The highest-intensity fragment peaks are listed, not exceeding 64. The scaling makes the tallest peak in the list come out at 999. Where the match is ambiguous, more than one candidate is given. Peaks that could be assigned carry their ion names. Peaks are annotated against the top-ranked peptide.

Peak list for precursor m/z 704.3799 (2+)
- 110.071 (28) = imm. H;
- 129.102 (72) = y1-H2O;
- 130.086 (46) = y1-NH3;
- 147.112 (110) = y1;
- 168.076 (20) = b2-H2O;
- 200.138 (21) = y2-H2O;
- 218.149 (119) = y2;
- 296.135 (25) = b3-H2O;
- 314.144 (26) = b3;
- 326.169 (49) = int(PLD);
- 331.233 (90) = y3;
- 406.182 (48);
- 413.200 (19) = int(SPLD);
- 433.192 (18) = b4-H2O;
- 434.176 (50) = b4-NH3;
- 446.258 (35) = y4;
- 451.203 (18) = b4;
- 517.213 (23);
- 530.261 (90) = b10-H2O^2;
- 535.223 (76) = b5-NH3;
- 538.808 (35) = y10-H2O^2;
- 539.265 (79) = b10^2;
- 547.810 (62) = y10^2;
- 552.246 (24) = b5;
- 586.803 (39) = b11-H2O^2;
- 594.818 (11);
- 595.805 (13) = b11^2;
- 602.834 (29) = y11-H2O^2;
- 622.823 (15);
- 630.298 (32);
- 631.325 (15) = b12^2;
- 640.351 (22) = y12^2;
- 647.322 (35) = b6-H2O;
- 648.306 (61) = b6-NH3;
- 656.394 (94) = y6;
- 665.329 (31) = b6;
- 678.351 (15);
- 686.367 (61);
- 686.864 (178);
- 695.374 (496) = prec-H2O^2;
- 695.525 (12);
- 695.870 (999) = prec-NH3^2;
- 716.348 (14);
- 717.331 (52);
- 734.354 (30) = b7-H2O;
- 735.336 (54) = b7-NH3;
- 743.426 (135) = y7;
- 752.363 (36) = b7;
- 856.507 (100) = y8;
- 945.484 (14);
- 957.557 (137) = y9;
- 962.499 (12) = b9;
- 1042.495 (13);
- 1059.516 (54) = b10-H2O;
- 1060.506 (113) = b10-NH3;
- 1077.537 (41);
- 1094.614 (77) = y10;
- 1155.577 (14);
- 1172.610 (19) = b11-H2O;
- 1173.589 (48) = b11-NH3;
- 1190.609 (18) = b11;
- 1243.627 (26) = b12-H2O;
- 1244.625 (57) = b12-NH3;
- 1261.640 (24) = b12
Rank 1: QGQHTISPLDLAK
Probability correct: 99%
Share of listed intensity explained: 88%
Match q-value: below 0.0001
From protein: Poly(rC)-binding protein 1 (PCBP1, Q15365)
Neutral mass: 1406.745 Da
Stretches of unproven order: G2-Q3, P8-L9

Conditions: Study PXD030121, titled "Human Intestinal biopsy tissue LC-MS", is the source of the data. The sample was prepared from Homo sapiens. Peptides were produced with trypsin as the protease. Which instrument and fragmentation? Orbitrap Exploris 480 and HCD.